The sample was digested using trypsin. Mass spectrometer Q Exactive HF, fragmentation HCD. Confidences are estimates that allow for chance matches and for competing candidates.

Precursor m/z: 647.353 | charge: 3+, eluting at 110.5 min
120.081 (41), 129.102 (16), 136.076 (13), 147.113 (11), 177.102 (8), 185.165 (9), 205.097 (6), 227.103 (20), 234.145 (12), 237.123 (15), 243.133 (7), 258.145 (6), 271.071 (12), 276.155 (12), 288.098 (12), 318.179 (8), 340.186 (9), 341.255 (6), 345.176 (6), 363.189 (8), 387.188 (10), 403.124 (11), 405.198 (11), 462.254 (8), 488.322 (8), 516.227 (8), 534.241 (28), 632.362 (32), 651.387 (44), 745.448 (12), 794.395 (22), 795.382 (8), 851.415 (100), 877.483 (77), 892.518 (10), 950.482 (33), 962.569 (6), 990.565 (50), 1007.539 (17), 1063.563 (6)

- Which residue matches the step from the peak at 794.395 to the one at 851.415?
  The two peaks differ by 57.020; this matches glycine (G), residue mass 57.021.

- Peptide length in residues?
  16 residues long.

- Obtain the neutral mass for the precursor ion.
  1939.037 Da, obtained as 3 × (m/z − 1.00728).

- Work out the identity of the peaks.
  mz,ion
120.08,Imm-F
129.10,y1-H2O
136.08,Imm-Y
147.11,y1
177.10,internal-GF-CO
205.10,internal-GF
227.10,internal-PE
243.13,internal-EI
258.15,y2-H2O
276.16,y2
318.18,internal-GFI
340.19,internal-PEI
341.26,b3
387.19,y3-H2O
405.20,y3
488.32,b4
516.23,y4-H2O
534.24,y4
651.39,b5
794.40,y6
851.42,y7
877.48,b7
950.48,y8
962.57,a8
990.57,b8
1063.56,y9

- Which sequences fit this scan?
  KLVFYPEIVGFIEEEK (almost certain)

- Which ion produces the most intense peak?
  The ion y7 gives the peak at m/z 851.415; it corresponds to the last 7 residues (GFIEEEK), charge 1+.

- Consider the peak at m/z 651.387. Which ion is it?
  m/z 651.387 is assigned as b5, that is, the first 5 residues (KLVFY), charge 1+.

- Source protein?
  Selenoprotein F (AXX17_At1g05200, A0A178W3Q1), residues 93 to 108 (not unique: other genes encoding it, 2).